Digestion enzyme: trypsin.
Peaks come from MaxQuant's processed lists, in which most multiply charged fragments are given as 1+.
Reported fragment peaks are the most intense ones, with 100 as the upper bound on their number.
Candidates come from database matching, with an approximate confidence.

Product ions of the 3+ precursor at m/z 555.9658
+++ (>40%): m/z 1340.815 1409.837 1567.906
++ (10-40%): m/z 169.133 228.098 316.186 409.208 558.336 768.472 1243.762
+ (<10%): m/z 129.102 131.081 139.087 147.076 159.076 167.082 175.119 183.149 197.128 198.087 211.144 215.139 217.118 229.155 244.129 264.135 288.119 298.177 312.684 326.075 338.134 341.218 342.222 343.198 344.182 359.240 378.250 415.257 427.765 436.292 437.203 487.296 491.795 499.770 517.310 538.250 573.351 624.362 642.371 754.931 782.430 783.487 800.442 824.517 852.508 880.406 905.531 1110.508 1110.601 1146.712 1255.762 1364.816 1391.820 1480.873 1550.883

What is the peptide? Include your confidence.
SAS(+79.97)PPIKHPIAQAIR (prob. 90%) or S(+79.97)ASPPIKHPIAQAIR (prob. 5%)
Same sequence; the site is what is uncertain.

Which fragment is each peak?
131.081 a2; 159.076 b2; 175.119 y1; 183.149 internal-PI-CO; 211.144 internal-PI; 228.098 b3-H3PO4; 326.075 b3; 359.240 y3; 436.292 internal-PPIK; 487.296 y4; 558.336 y5; 573.351 internal-PPIKH; 768.472 y7; 800.442 b8-H3PO4; 880.406 b8-H2O; 905.531 y8; 1146.712 y10; 1243.762 y11; 1340.815 y12; 1409.837 y13-H3PO4; 1480.873 y14-H3PO4

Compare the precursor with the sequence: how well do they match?
The expected m/z is 555.9661, making the error -0.5 ppm.